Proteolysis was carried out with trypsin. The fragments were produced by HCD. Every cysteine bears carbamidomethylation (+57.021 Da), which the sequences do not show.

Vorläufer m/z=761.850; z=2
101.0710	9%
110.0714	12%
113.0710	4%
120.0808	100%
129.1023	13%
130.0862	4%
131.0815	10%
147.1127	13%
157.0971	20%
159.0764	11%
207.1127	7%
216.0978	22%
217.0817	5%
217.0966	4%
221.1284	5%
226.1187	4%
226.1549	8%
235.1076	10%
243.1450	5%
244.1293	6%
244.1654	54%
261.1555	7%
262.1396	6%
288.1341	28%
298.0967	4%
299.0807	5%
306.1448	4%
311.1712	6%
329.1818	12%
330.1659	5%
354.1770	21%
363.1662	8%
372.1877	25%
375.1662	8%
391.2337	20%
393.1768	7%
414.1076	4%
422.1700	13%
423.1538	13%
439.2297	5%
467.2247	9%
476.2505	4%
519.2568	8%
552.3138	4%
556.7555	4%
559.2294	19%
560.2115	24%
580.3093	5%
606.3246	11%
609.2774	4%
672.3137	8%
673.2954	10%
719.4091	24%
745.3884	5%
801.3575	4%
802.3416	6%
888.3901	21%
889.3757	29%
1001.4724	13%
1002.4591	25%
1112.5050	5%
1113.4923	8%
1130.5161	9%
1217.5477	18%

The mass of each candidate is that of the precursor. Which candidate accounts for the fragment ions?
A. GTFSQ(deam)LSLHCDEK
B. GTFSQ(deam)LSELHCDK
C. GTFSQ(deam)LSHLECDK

Candidate B.

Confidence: near certain
Peak labels:
110.07 → imm. H
120.08 → imm. F
129.10 → y1-H2O
130.09 → y1-NH3
131.08 → a2
147.11 → y1
159.08 → b2
207.11 → int. FS-CO
217.08 → int. SQ(deam)
217.10 → int. FS-H2O
235.11 → int. FS
244.13 → y2-H2O
262.14 → y2
288.13 → b3-H2O
298.10 → int. HC
306.14 → b3
330.17 → int. SQ(deam)L
375.17 → b4-H2O
393.18 → b4
422.17 → y3
467.22 → int. SELH
556.76 → y9-H2O++
559.23 → y4
609.28 → y10++
672.31 → y5
801.36 → y6
888.39 → y7
1001.47 → y8
1112.51 → y9-H2O
1113.49 → y9-NH3
1130.52 → y9
1217.55 → y10